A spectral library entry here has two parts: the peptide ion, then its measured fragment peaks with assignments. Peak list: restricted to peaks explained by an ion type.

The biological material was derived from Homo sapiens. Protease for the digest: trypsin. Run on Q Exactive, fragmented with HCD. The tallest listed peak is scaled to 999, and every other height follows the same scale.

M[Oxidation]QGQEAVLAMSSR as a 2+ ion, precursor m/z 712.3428
175.120 381 "y_1"
185.129 121 "int. LA"
186.089 87 "int. QG"
212.104 209 "b_2-CH4SO"
259.075 131 "b_2-NH3"
269.126 88 "b_3-CH4SO"
276.102 391 "b_2"
333.125 247 "b_3"
349.184 269 "y_3"
461.183 95 "b_4"
480.226 288 "y_4"
551.263 386 "y_5"
590.224 56 "b_5"
664.347 659 "y_6"
763.419 482 "y_7"
834.452 601 "y_8"
963.499 460 "y_9"
1091.557 225 "y_10"
1131.547 103 "y_11-NH3"
1148.576 999 "y_11"
1276.629 55 "y_12"
Reliability: 99%

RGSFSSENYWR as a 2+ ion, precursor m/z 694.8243
120.082 201 "imm F"
136.076 487 "imm Y"
158.093 131 "y_1-NH3"
159.092 339 "imm W"
175.120 659 "y_1"
344.172 174 "y_2-NH3"
638.310 144 "y_4"
685.819 242 "prec-H2O^2+"
686.310 999 "prec-NH3^2+"
751.343 191 "b_7"
865.381 251 "b_8"
1028.456 229 "b_9"
1186.533 128 "a_10"
1214.533 130 "b_10"
1232.542 227 "y_10"
Reliability: 99%